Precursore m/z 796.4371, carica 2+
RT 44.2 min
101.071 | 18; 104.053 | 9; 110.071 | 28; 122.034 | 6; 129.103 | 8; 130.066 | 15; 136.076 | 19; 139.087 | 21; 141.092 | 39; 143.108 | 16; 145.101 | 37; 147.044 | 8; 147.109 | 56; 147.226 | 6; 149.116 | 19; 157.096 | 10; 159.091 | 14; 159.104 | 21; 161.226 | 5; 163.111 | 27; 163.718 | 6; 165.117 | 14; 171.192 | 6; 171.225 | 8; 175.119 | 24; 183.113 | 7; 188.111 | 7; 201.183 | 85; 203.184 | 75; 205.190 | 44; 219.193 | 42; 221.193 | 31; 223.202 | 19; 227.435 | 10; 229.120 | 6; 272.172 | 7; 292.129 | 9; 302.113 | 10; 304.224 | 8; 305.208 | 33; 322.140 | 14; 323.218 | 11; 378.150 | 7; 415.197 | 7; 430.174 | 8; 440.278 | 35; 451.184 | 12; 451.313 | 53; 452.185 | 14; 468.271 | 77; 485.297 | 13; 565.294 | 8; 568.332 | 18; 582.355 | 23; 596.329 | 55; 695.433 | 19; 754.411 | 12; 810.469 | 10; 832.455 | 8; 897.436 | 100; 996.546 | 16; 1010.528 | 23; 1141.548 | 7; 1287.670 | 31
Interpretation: (+304.21)-YQWDIMK(+304.21) [near certain]
Formula: C60[13C]14H114N16[15N]2O18S
Theoretical neutral mass: 1590.8690 Da
Precursor error: -5.8 ppm
Bonds covered: 6 of 6
Assigned peaks: 101.071 imm(Q); 104.053 imm(M); 136.076 imm(Y); 159.091 imm(W); 305.208 cleaved tag; 415.197 int WDI; 440.278 a1; 451.313 y1; 468.271 b1; 568.332 a2; 582.355 y2; 596.329 b2; 695.433 y3; 754.411 a3; 810.469 y4; 897.436 b4; 996.546 y5; 1010.528 b5; 1141.548 b6

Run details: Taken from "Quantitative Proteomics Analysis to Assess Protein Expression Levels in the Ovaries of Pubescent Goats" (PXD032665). Sample organism: Capra hircus. Conditions of this sample: strain: Anhui white goat; material: ovary; itraq mix: prepubertal and pubertal ovaries. The digesting enzyme was trypsin. Note that the instrument was Q Exactive HF.